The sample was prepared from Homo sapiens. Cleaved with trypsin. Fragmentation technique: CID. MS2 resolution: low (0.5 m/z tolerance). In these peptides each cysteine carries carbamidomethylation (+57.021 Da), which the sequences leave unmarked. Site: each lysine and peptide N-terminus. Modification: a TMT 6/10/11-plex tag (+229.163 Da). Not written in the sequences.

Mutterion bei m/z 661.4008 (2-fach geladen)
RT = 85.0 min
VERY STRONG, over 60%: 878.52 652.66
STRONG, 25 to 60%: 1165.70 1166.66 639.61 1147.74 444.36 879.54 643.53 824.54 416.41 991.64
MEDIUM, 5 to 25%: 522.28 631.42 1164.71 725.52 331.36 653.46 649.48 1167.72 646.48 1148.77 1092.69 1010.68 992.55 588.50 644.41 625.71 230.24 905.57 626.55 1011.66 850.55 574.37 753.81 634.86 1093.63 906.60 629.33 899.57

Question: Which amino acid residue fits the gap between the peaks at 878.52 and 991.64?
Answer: Peak-to-peak difference 113.12; matches leucine or isoleucine (L/I), residue mass 113.08.

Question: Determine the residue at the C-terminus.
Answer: The residue is arginine (R).

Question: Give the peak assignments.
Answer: y7 at 878.52 | y8 at 991.64 | b1 at 331.36 | b2 at 444.36 | b5 at 725.52 | b6 at 824.54 | b7 at 1010.68 | b8 at 1147.74 | b8^2 at 574.37 | a2 at 416.41 | precursor-H2O^2 at 652.66 | y7 isotope at 879.54 | y8 isotope at 992.55 | b7 isotope at 1011.66 | b8 isotope at 1148.77

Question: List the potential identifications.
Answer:
#1 TLPALVWHR: 0.99